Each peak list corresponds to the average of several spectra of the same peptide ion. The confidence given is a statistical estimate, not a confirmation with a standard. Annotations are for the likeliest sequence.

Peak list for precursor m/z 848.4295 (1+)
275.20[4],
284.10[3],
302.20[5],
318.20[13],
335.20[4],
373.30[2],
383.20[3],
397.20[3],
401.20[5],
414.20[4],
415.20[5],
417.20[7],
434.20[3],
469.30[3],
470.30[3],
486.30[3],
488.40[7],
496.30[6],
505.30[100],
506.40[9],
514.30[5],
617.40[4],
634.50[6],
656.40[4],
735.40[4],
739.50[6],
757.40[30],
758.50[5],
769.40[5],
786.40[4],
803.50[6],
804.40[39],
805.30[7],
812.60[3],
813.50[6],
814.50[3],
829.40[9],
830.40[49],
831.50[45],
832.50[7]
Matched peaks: 505.30 y4+, 318.20 y2-NH3+, 830.40 precursor-H2O+, 506.40 y4+ isotope
Plausible peptides:
1. ITEAVC[Carbamidomethyl]R - confident
Calculated mass: 847.4222 Da
Protein match: Pyruvate kinase I (pykF, P0AD61)
Position in protein: 354-360
Protein's organism: Escherichia coli

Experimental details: The biological material was derived from Escherichia coli. Which fragmentation method? CID. Fragment m/z values are accurate only to about 0.5.